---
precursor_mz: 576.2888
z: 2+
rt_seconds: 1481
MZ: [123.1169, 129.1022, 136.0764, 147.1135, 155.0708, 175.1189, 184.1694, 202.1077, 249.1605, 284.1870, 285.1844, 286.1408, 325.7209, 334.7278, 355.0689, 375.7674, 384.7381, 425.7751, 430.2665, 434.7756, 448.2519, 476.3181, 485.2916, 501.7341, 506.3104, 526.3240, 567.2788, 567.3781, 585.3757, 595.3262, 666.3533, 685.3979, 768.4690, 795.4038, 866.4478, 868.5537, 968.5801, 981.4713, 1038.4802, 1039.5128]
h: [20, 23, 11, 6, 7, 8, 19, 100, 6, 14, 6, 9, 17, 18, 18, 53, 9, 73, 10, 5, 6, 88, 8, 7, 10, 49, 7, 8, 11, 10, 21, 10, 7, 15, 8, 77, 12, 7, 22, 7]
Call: IGDAEAFTTAR
Estimated confidence: probable
Also possible: none
Modifications: none
Chemical formula: C49H78N14O18
Bond coverage: 8 of 10
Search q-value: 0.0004
Neutral mass: 1150.563 Da
Stretches of unproven order: T8-A10
Peaks accounted for:
y1: 175.1189
b3: 286.1408
y4: 448.2519
parent-18^2+: 567.2788
y5: 595.3262
y6: 666.3533
y7: 795.4038
y8: 866.4478
y9: 981.4713
y10: 1038.4802

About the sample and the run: The sample was digested using trypsin. Which instrument and fragmentation? LTQ Orbitrap Elite and HCD.